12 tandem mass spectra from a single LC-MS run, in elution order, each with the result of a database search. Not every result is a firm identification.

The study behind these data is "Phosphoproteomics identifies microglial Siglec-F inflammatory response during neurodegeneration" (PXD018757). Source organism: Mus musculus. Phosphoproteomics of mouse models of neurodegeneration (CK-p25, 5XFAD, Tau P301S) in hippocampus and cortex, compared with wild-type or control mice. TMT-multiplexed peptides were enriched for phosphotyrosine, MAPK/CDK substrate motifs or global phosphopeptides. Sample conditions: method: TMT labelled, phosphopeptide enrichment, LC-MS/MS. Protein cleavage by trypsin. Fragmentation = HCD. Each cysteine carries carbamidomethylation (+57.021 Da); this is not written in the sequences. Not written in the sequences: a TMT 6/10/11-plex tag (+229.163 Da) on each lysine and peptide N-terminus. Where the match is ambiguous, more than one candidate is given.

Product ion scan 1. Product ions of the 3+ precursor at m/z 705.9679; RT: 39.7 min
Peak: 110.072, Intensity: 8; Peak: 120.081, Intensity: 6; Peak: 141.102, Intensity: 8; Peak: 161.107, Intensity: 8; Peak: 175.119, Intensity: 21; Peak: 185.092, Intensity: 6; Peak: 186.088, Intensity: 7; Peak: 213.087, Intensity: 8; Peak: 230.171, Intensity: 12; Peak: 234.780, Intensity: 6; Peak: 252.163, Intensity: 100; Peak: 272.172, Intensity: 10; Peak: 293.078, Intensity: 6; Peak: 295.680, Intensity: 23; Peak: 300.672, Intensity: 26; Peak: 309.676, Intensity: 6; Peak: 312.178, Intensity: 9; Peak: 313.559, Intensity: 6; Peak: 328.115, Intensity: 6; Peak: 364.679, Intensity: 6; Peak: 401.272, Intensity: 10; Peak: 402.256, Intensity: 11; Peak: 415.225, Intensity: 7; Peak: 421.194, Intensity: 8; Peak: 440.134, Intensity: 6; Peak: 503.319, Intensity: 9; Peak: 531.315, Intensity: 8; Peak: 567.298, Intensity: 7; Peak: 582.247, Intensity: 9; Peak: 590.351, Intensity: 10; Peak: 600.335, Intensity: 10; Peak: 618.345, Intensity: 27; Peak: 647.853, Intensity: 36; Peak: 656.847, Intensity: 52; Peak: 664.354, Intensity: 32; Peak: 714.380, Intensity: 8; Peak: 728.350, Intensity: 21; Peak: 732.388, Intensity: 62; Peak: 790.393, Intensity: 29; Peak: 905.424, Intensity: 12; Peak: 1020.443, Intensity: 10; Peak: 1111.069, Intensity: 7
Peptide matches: no confident match

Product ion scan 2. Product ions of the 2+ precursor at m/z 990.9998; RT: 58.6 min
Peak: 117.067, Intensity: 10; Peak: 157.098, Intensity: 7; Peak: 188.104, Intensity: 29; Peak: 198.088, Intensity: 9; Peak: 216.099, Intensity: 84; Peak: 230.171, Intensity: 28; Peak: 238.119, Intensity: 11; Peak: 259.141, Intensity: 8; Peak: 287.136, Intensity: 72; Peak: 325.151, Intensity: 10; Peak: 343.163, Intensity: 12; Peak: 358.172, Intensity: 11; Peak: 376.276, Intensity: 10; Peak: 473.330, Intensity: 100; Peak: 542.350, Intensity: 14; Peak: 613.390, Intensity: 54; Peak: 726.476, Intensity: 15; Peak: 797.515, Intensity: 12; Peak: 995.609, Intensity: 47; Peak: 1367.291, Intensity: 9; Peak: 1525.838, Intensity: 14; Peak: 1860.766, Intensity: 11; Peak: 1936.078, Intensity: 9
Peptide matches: none found

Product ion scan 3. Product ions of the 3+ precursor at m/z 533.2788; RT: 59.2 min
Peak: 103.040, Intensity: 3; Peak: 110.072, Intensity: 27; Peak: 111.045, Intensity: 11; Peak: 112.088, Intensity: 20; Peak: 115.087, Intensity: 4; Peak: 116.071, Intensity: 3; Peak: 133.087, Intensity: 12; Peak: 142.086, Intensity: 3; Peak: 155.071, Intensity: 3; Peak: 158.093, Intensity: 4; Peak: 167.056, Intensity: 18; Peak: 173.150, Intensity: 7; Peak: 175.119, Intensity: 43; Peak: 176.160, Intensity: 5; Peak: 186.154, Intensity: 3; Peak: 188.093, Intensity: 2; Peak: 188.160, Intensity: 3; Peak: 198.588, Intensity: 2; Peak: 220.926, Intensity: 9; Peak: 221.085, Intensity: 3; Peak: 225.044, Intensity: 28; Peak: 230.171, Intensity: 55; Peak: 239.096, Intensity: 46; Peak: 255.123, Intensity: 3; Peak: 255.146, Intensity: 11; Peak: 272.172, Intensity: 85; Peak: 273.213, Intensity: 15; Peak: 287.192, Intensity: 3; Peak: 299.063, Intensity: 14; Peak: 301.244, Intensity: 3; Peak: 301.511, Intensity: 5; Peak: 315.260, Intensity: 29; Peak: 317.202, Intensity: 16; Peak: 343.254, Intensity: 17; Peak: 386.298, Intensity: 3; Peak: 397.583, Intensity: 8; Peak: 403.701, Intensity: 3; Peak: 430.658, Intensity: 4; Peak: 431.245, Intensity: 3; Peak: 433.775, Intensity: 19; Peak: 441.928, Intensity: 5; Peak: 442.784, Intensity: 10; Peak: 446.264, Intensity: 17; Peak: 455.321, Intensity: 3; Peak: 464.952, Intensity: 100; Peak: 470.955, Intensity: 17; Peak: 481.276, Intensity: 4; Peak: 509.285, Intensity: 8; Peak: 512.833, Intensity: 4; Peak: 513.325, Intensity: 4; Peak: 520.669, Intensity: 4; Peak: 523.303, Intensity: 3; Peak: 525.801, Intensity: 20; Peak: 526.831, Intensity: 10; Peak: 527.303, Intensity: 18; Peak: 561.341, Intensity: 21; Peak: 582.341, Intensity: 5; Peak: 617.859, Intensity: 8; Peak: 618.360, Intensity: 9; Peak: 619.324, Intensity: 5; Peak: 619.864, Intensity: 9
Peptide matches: unknown

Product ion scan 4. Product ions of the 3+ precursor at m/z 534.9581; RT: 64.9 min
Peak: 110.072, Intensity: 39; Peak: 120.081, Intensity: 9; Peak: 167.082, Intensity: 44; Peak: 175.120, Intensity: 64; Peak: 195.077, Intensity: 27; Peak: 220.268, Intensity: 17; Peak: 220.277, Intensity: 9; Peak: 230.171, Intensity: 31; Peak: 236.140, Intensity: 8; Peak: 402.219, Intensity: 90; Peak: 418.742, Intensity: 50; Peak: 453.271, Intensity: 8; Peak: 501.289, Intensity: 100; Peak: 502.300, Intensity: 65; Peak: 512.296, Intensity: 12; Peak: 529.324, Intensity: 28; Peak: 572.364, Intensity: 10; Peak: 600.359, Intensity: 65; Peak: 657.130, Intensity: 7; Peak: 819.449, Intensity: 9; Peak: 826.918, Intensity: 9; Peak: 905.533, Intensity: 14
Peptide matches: none found

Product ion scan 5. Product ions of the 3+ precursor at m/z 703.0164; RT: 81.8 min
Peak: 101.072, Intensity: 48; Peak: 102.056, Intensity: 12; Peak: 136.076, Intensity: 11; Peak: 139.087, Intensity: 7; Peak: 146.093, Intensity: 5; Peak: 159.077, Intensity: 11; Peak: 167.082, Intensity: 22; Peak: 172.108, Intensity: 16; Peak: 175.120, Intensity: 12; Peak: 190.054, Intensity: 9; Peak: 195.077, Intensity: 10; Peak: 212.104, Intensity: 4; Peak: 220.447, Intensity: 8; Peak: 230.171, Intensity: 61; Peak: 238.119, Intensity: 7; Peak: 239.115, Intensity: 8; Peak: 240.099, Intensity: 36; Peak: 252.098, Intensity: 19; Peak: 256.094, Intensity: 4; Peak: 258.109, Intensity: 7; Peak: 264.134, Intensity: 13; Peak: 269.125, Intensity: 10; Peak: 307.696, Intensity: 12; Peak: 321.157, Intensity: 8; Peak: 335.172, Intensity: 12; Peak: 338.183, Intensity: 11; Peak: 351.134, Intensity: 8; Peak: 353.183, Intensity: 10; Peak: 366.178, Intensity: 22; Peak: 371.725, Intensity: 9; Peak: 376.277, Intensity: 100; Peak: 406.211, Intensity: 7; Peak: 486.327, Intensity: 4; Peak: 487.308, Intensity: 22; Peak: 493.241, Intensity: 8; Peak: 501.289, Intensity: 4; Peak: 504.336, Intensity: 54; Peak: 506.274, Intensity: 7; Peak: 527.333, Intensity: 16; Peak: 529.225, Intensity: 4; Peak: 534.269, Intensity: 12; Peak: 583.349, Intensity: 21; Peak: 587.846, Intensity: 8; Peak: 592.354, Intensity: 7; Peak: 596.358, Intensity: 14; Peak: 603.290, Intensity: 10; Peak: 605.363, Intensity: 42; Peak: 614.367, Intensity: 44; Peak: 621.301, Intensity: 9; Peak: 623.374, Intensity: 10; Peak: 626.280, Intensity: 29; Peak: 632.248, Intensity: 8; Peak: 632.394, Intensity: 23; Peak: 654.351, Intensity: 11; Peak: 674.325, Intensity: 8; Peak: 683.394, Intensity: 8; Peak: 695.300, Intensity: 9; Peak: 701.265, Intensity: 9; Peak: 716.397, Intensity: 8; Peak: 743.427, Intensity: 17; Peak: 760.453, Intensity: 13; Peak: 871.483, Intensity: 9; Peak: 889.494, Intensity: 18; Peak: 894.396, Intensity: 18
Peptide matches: none found

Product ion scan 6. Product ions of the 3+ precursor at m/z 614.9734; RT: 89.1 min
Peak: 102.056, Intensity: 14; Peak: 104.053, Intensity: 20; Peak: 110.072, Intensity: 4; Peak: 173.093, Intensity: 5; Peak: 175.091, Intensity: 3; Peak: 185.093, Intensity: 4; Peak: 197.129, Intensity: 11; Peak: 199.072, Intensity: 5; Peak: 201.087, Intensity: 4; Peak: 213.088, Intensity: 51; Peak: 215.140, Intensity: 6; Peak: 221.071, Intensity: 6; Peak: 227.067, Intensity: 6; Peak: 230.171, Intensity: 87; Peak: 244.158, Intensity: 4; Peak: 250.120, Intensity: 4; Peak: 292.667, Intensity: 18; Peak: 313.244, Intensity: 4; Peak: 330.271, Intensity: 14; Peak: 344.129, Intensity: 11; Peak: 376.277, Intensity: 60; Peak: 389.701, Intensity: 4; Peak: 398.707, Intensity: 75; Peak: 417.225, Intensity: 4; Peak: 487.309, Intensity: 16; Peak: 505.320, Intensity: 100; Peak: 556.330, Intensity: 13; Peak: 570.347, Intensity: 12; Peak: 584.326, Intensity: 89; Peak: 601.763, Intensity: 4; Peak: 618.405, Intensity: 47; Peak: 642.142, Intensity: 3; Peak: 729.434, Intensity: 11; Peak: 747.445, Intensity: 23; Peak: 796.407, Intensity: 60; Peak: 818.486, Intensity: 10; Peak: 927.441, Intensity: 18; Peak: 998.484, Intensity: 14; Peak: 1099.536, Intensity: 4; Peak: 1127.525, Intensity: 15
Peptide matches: unassigned

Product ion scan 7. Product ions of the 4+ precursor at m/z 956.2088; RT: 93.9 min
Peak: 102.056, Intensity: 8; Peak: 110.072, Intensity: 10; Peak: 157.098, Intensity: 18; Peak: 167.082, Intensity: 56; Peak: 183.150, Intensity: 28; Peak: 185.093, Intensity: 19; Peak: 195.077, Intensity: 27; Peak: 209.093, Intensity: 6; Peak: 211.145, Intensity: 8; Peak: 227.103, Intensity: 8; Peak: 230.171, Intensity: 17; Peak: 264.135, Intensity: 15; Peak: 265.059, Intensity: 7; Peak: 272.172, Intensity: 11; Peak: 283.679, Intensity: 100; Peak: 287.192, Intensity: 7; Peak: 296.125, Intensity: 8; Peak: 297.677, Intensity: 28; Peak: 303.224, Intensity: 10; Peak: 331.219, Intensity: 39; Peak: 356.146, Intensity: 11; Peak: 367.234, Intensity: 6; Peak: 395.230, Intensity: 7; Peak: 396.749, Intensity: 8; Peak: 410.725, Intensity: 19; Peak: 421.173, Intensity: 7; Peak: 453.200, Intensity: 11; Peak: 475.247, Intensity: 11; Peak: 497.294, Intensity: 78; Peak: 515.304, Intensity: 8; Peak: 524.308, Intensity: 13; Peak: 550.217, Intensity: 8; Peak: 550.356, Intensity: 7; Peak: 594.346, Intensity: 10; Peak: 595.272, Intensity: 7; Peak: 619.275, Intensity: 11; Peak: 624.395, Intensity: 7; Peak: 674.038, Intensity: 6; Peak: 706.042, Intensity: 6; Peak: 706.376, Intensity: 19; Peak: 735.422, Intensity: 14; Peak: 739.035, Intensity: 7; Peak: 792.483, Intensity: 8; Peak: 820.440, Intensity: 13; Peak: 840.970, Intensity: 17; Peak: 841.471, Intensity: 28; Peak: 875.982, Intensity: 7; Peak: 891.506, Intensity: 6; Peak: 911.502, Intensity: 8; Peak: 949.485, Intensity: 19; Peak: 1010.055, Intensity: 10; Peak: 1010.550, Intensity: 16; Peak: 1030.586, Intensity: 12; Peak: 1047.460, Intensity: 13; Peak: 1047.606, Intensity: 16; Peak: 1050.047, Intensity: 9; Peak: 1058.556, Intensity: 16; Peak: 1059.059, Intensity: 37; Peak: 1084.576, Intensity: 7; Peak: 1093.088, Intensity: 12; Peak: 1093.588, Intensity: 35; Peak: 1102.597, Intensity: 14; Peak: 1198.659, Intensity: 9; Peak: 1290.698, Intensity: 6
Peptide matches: unidentified

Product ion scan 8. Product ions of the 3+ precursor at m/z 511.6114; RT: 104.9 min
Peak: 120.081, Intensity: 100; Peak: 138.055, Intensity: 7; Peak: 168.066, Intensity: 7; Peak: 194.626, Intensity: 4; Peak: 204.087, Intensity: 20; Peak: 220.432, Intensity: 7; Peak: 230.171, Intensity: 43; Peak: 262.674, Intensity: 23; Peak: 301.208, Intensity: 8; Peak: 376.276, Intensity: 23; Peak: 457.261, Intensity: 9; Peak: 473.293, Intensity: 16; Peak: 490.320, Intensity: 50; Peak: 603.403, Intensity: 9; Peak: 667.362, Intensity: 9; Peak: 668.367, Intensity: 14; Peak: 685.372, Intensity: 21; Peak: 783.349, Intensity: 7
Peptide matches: {"FIS[+79.9663]SGELNK": "30%", "FISS[+79.9663]GELNK": "20%", "ASLS[+79.9663]DIGFGK": "15%", "something else": "35%"}
Fragment assignments (first sequence): y1 = 376.28; y3 = 603.40; b2 = 490.32; y2-NH3 = 473.29; b5-H2O = 783.35; immonium F = 120.08; whole tag = 230.17

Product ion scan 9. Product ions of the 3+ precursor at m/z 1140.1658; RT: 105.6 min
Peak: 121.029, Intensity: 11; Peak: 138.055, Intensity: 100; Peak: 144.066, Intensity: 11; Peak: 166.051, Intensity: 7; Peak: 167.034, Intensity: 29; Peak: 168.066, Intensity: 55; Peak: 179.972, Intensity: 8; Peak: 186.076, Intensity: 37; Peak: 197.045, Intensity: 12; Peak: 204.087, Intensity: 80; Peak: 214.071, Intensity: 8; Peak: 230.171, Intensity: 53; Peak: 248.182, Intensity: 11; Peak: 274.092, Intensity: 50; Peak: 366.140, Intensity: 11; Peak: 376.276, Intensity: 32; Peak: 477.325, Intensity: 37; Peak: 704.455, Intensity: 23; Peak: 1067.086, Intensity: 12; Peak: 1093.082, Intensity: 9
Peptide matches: unassigned

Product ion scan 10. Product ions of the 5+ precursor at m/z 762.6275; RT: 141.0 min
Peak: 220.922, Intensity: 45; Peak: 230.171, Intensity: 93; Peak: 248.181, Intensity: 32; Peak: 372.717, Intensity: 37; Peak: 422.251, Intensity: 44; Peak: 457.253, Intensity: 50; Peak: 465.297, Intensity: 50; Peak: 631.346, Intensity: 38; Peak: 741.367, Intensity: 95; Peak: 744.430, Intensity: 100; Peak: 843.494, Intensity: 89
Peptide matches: no peptide assigned

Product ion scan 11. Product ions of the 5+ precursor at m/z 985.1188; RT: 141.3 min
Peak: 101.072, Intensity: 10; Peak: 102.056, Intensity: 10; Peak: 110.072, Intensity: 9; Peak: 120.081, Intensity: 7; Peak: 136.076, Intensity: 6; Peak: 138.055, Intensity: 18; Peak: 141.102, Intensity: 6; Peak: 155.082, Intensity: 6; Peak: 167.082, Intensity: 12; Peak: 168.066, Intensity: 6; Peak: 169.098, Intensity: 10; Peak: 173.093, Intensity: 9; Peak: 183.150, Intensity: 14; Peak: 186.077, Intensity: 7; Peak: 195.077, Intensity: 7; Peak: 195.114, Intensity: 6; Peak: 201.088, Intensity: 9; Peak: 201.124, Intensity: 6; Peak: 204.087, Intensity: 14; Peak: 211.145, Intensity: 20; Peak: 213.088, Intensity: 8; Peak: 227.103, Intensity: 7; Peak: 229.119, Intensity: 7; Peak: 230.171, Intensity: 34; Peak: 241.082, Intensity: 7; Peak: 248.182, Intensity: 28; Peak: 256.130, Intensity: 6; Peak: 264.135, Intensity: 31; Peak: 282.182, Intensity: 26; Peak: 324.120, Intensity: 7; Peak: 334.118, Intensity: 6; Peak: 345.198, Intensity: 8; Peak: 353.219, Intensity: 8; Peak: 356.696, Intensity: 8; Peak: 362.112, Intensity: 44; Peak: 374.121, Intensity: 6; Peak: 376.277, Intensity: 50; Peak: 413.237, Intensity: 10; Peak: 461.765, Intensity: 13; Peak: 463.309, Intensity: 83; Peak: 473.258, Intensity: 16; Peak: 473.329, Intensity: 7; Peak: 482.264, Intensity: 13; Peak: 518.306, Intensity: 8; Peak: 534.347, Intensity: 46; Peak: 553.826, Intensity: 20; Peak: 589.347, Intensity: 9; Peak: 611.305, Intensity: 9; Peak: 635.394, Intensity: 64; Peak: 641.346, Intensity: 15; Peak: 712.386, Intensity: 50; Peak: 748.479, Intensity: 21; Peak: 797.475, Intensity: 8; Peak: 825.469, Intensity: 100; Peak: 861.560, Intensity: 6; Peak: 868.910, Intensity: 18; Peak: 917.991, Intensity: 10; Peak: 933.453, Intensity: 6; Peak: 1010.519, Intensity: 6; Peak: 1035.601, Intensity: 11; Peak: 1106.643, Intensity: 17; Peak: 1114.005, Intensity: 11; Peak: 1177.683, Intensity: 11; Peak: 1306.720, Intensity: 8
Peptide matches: not identified

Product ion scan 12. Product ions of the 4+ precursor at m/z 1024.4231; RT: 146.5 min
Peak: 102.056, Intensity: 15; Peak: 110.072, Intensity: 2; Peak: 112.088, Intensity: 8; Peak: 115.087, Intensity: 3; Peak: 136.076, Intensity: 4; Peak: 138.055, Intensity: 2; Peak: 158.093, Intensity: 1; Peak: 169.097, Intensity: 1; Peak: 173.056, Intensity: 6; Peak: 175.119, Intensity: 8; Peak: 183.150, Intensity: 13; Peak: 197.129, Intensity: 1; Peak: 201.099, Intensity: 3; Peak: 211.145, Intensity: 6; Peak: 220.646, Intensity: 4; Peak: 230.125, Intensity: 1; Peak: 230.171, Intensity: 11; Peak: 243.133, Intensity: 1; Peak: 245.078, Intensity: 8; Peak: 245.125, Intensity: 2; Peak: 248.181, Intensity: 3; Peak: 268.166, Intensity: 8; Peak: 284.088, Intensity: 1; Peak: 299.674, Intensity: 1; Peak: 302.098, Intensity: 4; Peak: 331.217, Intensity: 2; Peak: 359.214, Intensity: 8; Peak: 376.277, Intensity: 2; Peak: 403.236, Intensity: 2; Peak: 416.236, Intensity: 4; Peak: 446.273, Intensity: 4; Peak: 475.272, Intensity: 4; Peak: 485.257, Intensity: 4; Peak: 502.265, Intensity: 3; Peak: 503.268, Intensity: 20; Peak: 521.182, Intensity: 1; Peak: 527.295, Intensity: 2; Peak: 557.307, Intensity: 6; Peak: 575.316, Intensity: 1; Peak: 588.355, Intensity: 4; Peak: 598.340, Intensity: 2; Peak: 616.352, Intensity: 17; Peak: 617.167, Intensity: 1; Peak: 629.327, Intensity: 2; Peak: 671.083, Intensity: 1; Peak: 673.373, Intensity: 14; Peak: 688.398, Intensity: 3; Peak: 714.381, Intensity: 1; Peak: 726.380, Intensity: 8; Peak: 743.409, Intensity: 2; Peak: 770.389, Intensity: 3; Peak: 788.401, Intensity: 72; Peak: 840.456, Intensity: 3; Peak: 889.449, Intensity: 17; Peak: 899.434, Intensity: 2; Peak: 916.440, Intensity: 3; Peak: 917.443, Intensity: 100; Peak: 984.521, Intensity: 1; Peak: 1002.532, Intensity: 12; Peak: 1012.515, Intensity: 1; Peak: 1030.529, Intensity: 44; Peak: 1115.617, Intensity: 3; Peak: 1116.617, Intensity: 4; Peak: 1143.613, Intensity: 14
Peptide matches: none found